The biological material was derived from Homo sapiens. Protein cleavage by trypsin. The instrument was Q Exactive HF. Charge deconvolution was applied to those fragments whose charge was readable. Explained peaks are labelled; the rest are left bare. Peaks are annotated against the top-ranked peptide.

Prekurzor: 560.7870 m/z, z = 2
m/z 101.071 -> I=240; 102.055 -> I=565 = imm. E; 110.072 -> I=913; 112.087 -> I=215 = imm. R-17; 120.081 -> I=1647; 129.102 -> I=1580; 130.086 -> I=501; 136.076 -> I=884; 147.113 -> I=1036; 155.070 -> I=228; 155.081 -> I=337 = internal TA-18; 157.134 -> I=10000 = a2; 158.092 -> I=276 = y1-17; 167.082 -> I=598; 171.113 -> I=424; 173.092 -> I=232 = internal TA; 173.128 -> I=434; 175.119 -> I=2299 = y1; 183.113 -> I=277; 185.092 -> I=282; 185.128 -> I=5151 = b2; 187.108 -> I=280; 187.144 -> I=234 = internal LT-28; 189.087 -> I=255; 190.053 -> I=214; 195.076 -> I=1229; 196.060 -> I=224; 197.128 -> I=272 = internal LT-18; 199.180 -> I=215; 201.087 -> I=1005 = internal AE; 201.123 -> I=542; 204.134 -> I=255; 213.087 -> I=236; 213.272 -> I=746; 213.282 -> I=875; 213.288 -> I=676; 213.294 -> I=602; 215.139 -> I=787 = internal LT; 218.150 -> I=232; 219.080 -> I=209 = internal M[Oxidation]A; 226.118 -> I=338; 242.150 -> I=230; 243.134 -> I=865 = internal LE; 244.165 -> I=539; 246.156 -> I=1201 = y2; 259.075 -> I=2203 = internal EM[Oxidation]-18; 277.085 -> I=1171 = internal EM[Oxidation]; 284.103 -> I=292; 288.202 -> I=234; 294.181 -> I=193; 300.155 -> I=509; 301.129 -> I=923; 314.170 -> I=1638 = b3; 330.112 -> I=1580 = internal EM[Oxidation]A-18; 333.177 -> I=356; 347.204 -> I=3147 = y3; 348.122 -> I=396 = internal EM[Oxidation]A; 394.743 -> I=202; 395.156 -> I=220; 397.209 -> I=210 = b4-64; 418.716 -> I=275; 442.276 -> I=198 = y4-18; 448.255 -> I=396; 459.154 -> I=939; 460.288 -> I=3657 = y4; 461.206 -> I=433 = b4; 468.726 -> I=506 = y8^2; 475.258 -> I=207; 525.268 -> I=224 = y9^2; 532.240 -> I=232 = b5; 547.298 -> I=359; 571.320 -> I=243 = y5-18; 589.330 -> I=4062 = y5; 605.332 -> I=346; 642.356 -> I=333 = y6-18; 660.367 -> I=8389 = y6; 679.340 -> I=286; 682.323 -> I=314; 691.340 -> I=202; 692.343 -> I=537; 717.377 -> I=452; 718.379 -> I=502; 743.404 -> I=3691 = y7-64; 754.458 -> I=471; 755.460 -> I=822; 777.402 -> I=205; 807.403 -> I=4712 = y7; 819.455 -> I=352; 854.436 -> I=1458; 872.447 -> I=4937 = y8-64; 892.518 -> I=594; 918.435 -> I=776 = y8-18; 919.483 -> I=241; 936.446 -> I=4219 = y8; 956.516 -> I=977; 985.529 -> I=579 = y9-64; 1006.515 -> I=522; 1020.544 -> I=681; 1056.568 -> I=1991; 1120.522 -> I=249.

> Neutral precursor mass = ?
(m/z − 1.00728) × 2 = 1119.559 Da.

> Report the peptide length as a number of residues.
Residues: 10.

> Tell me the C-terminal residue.
R, arginine.

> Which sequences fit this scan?
ALEM[Oxidation]AELTAR
Conf.: very high
Other possibilities: none in contention

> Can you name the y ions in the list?
y1, y2, y3, y4, y5, y6, y7, y8 and y9.

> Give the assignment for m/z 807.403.
Identity of m/z 807.403: y7 - the last 7 residues (MAELTAR), charge 1+.